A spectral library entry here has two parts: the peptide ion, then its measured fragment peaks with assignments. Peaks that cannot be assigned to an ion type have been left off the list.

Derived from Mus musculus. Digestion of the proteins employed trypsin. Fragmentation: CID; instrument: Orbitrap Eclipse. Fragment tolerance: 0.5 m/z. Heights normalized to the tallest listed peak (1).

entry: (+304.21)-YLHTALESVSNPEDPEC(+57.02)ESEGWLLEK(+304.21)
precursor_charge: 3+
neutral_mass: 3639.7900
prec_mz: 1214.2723
x: [451.3, 567.0, 580.3, 693.4, 703.7, 760.4, 806.6, 807.6, 873.6, 890.8, 922.3, 931.0, 992.7, 1003.6, 1049.6, 1050.6, 1061.9, 1118.5, 1124.2, 1132.5, 1133.5, 1162.5, 1178.6, 1188.8, 1265.7, 1287.7, 1296.8, 1300.8, 1318.7, 1325.5, 1394.8, 1395.8, 1405.8, 1418.5, 1475.1, 1501.7, 1502.7, 1519.7, 1520.7, 1531.6, 1554.6, 1555.6, 1596.1, 1780.8, 1781.9, 1860.9, 1862.0, 1895.7, 1896.7]
int: [0.124, 0.082, 0.247, 0.426, 0.110, 0.165, 0.313, 0.209, 0.240, 0.436, 0.126, 0.957, 0.110, 0.161, 0.417, 0.170, 1.000, 0.083, 0.092, 0.255, 0.099, 0.160, 0.081, 0.117, 0.178, 0.115, 0.296, 0.232, 0.106, 0.218, 0.113, 0.102, 0.122, 0.454, 0.718, 0.127, 0.081, 0.712, 0.471, 0.740, 0.103, 0.092, 0.394, 0.796, 0.556, 0.345, 0.338, 0.091, 0.118]
ion: ["y1", "b7++", "y2", "y3", "b10++", "b11++", "y4", "y4 isotope", "b13++", "y12++ or b5", "b14-H2O++ or b14-NH3++", "b14++", "y5", "b6", "y6", "y6 isotope", "y15++", "y16++", "b17++", "b7", "b7 isotope", "y17++", "y7", "b18++", "y8", "b20-H2O++", "b20++", "b9-H2O", "b9", "b21++", "y9", "y9 isotope", "b10", "b22++", "b23++", "b11-H2O", "b11-H2O isotope", "b11", "b11 isotope", "b24++", "y10", "y10 isotope", "b25++", "y12", "y12 isotope", "b14", "b14 isotope", "y13", "y13 isotope"]
Probability correct: 0.99

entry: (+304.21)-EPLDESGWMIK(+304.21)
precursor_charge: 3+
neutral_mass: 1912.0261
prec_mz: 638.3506
x: [348.2, 433.2, 434.2, 441.3, 451.4, 488.2, 546.4, 564.4, 609.9, 644.5, 675.3, 695.5, 731.4, 731.9, 759.5, 881.4, 888.5, 975.4, 1032.5, 1033.4, 1349.6]
int: [0.022, 0.117, 0.137, 0.059, 1.000, 0.021, 0.021, 0.700, 0.866, 0.024, 0.791, 0.326, 0.083, 0.892, 0.022, 0.027, 0.049, 0.062, 0.333, 0.048, 0.024]
ion: ["y3++", "y1-H2O", "b1", "y4++", "y1", "b6++", "y2-H2O", "y2", "b8++", "b3", "b9++", "y3", "a4 or y10-H2O++", "b10++", "b4", "y4", "b5", "b6", "b7", "b7 isotope", "b9"]
Probability correct: 0.99